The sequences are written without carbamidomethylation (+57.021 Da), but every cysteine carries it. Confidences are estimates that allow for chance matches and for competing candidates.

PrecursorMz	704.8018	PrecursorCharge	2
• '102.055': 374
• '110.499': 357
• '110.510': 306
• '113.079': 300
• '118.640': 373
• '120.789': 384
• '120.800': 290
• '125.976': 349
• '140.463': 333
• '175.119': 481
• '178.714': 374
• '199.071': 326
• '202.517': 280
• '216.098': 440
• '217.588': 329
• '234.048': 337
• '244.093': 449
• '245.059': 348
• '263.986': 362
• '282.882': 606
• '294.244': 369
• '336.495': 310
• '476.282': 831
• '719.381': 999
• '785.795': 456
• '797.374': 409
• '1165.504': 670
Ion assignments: {"175.119": "y1 +R", "476.282": "y4 +TTV", "719.381": "y6 +GW", "1165.504": "y10", "244.093": "b2 +NE", "216.098": "a2", "102.055": "immonium E"}
Peptide call: NETDDDGWTTVR [90%]
PTMs: none
Formula: C57H85N17O25
Calculated monoisotopic mass: 1407.5903 Da
Matched intensity: 37%
Bonds covered: 4 of 11
Source protein: Eukaryotic translation initiation factor 3 subunit A (EIF3A, A0A671XTV4)
Location: 1219-1230
Protein's organism: Sparus aurata
Order not fixed by the main ion series: N1-E2, T3-D6, G7-W8, T9-V11

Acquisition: Sample species: Sparus aurata. Conditions of this sample: material: skin mucus; treatment: hypoxia. The protease used was trypsin. The peptides were measured on Q Exactive.